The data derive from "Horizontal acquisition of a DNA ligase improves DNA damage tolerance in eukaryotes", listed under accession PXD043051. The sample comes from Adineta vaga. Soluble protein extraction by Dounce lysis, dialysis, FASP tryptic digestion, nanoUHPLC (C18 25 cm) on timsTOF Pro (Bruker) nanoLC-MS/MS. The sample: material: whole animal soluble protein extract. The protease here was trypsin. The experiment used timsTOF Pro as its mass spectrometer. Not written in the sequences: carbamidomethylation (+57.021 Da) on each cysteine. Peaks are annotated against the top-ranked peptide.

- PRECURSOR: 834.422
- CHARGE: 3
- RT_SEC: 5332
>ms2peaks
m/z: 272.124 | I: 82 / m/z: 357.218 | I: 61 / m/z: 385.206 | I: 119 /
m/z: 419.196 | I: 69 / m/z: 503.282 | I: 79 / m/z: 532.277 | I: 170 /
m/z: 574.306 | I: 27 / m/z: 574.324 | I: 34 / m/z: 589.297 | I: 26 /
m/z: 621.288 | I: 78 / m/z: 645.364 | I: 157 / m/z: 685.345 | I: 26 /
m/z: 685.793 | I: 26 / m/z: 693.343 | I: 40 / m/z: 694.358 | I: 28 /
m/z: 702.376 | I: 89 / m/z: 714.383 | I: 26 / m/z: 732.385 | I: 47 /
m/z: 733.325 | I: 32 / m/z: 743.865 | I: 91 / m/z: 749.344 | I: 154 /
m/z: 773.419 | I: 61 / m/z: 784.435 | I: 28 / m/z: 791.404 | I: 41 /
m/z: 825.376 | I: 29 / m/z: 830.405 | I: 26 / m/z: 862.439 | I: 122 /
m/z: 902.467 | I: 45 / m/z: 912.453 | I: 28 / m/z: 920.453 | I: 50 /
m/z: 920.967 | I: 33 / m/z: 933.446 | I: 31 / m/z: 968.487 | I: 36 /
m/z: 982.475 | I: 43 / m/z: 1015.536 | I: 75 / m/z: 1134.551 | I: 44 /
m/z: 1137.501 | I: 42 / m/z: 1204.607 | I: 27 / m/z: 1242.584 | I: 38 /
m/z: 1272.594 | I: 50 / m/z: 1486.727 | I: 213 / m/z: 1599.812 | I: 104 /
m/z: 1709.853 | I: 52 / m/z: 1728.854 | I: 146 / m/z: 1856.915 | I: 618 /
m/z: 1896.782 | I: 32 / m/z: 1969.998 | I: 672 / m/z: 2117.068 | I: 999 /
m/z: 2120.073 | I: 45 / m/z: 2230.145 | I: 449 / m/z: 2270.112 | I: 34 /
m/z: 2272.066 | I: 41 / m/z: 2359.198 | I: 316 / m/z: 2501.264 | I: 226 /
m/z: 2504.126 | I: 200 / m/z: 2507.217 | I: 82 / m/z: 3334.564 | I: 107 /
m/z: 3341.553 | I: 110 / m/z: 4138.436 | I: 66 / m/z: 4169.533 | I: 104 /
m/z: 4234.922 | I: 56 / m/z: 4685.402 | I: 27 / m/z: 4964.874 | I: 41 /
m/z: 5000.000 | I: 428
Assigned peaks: 621.288: y5, 749.344: y6 +Q, 1272.594: y10, 693.343: y11++ +I, 1486.727: y12 +T, 743.865: y12++, 1599.812: y13 +L, 1728.854: y14 +E, 1856.915: y15 +Q, 1969.998: y16 +I, 2117.068: y17 +F, 2230.145: y18 +L, 2359.198: y19 +E, 272.124: b3 +AAE, 385.206: b4 +L, 532.277: b5 +F, 645.364: b6 +I, 773.419: b7 +Q, 902.467: b8 +E, 1015.536: b9 +L, 791.404: y13-H2O++, 920.453: y15-NH3++, 2501.264: precursor
Candidate: AAELFIQELTIHSWLQTEESR
Confidence: 0.90
Chemical formula: C112H173N29O36; Monoisotopic mass: 2500.2598 Da; Observed mass: 2500.244 Da; Residues the ladder does not order: H12-L15, T17-R21